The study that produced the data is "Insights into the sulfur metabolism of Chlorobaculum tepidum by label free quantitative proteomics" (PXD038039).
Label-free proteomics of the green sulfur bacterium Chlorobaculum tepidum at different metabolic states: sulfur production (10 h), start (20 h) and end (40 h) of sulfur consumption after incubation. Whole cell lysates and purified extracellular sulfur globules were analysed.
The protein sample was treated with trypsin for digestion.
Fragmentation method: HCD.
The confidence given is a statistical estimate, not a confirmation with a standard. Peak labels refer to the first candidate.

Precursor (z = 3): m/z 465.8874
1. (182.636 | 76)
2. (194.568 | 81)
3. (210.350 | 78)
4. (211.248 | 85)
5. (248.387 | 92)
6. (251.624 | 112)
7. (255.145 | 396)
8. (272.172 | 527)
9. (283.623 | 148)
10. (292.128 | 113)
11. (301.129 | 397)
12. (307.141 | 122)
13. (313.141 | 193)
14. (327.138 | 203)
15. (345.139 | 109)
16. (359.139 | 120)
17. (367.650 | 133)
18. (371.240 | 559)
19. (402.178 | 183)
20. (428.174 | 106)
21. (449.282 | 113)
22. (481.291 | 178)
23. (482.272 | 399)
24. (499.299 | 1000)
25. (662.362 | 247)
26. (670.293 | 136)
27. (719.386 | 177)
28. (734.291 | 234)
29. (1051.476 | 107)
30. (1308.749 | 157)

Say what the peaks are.
255.15 = y2-NH3; 272.17 = y2; 292.13 = int. YQ; 301.13 = b2; 359.14 = b6-NH3++; 367.65 = b6++; 371.24 = y3; 402.18 = b3; 481.29 = y4-H2O; 482.27 = y4-NH3; 499.30 = y4; 662.36 = y5; 670.29 = b6-CH4SO; 719.39 = y6; 734.29 = b6

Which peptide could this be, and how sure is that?
1. YHTM(ox)QGYQVPR | secure

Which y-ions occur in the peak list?
y2, y3, y4, y5 and y6.